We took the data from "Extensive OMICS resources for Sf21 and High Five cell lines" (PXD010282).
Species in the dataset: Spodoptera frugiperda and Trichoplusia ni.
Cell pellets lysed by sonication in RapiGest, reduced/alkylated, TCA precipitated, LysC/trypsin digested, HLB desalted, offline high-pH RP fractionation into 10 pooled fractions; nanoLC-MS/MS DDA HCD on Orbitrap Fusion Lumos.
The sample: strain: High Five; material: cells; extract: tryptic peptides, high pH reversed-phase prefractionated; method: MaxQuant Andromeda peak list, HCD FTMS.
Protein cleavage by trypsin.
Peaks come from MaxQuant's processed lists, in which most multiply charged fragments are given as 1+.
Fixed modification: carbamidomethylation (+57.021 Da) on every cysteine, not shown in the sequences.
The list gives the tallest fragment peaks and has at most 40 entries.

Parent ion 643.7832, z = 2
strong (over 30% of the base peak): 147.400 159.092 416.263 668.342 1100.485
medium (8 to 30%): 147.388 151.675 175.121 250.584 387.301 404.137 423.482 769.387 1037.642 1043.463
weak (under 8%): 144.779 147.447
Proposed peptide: WGCNTPPDSPR
P(correct): 99%
Mods: only the fixed ones; Chemical formula: C54H79N17O18S; Share of listed intensity explained: 56%; Bonds covered: 6 of 10; Observed mass: 1285.552 Da
Peak identities: immonium W (159.092) | y1 (175.121) | b3 (404.137) | y6 (668.342) | y7 (769.387) | y9 (1043.463) | y10 (1100.485)